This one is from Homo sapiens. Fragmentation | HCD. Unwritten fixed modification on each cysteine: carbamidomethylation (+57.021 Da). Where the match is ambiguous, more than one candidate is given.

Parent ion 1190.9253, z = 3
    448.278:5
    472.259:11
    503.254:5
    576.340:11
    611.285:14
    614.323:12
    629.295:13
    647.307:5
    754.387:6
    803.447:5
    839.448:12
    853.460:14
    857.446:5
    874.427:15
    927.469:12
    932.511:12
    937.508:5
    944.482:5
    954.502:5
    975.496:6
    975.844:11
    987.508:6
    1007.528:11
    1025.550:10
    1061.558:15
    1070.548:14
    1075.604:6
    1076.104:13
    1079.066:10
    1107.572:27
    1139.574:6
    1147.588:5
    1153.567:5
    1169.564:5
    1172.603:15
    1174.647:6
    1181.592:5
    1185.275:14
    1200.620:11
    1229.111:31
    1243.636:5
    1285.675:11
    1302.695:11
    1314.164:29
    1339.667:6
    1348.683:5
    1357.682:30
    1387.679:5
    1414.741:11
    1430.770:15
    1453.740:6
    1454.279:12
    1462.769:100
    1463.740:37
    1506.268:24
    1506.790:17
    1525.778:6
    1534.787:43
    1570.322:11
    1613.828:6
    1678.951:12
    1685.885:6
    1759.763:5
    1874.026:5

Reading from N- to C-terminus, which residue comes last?
It is lysine (K).

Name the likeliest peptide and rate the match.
{"LSGSSAGSPLSGLGGEGPGESEKVQQLEEQVQSLTK": "99%"}

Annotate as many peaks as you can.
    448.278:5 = y(4)
    472.259:11 = n/a
    503.254:5 = b(6)
    576.340:11 = y(5)
    611.285:14 = n/a
    614.323:12 = n/a
    629.295:13 = b(8)-H2O
    647.307:5 = b(8)
    754.387:6 = n/a
    803.447:5 = n/a
    839.448:12 = b(10)-H2O
    853.460:14 = n/a
    857.446:5 = b(10)
    874.427:15 = n/a
    927.469:12 = n/a
    932.511:12 = y(8)
    937.508:5 = y(16)^2+
    944.482:5 = b(11)
    954.502:5 = n/a
    975.496:6 = n/a
    975.844:11 = n/a
    987.508:6 = n/a
    1007.528:11 = n/a
    1025.550:10 = n/a
    1061.558:15 = y(9)
    1070.548:14 = y(19)-NH3^2+
    1075.604:6 = n/a
    1076.104:13 = n/a
    1079.066:10 = y(19)^2+
    1107.572:27 = y(20)^2+
    1139.574:6 = n/a
    1147.588:5 = n/a
    1153.567:5 = b(14)-H2O
    1169.564:5 = n/a
    1172.603:15 = n/a
    1174.647:6 = y(10)
    1181.592:5 = n/a
    1185.275:14 = prec-NH3^3+
    1200.620:11 = y(22)^2+
    1229.111:31 = y(23)^2+
    1243.636:5 = n/a
    1285.675:11 = y(24)^2+
    1302.695:11 = y(11)
    1314.164:29 = y(25)^2+
    1339.667:6 = b(16)-H2O
    1348.683:5 = y(26)-H2O^2+
    1357.682:30 = b(16)
    1387.679:5 = n/a
    1414.741:11 = n/a
    1430.770:15 = y(12)
    1453.740:6 = y(28)-H2O^2+
    1454.279:12 = n/a
    1462.769:100 = y(28)^2+
    1463.740:37 = n/a
    1506.268:24 = y(29)^2+
    1506.790:17 = n/a
    1525.778:6 = y(30)-H2O^2+
    1534.787:43 = y(30)^2+
    1570.322:11 = y(31)^2+
    1613.828:6 = y(32)^2+
    1678.951:12 = n/a
    1685.885:6 = y(34)^2+
    1759.763:5 = n/a
    1874.026:5 = y(16)

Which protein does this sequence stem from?
EMILIN-1 (EMILIN1, Q9Y6C2), residues 155 to 190.

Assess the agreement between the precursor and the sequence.
Theoretical m/z 1190.9305; mass error -4.4 ppm.

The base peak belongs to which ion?
That peak, m/z 1462.769, is y(28)^2+: the last 28 residues (PLSGLGGEGPGESEKVQQLEEQVQSLTK), charge 2+.